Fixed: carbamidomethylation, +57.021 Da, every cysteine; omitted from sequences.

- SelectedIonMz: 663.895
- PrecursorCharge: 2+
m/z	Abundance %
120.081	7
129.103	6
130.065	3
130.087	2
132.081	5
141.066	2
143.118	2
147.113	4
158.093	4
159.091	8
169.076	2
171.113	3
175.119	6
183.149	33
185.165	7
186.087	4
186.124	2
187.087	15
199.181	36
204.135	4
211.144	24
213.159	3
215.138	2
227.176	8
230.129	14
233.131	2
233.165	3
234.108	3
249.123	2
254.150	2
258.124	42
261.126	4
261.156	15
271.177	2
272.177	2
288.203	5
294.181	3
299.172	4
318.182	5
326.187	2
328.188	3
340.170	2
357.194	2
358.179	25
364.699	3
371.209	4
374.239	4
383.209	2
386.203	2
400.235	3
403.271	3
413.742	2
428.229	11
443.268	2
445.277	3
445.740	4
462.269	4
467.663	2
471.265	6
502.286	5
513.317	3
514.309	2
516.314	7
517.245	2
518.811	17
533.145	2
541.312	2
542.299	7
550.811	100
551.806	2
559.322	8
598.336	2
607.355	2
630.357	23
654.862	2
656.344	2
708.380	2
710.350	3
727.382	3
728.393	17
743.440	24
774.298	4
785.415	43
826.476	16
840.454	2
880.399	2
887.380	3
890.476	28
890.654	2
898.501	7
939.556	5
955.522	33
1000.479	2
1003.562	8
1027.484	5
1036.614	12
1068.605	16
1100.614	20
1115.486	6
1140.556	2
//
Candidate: LIPLM(ox)IANALGGK [very high, 99%]
PTMs: oxidation on M5 | Share of listed intensity explained: 47% | Cleavages seen: 12 of 12
Peak identities:
| m/z | ion |
|---|---|
| 147.11 | y1 |
| 204.14 | y2 |
| 261.16 | y3 |
| 374.24 | y4 |
| 445.28 | y5 |
| 559.32 | y6 |
| 630.36 | y7 |
| 743.44 | y8 |
| 890.48 | y9 |
| 445.74 | y9++ |
| 1003.56 | y10 |
| 502.29 | y10++ |
| 1100.61 | y11 |
| 550.81 | y11++ |
| 607.36 | y12++ |
| 227.18 | b2 |
| 129.10 | y1-H2O |
| 130.09 | y1-NH3 |
| 186.12 | y2-H2O |
| 542.30 | y6-NH3 |
| 826.48 | y9-CH4SO |
| 413.74 | y9-CH4SO++ |
| 1036.61 | y11-CH4SO |
| 518.81 | y11-CH4SO++ |
| 199.18 | a2 |
| 299.17 | int. IAN |
| 358.18 | int. PLM(ox) |
| 471.27 | int. IPLM(ox) |
| 656.34 | int. PLM(ox)IAN |

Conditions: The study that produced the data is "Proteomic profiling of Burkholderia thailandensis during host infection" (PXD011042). The study covers Homo sapiens and Burkholderia thailandensis. Click reaction with biotin-alkyne and streptavidin enrichment; short SDS-PAGE lane cut into 10 bands, in-gel trypsin digestion; nanoLC C18 coupled to Q Exactive, data-dependent top-15, label-free spectral counting. Recorded for this sample: extract: total lysate (input); fraction: gel band 9. Digest: trypsin. Mass spectrometer used: Q Exactive.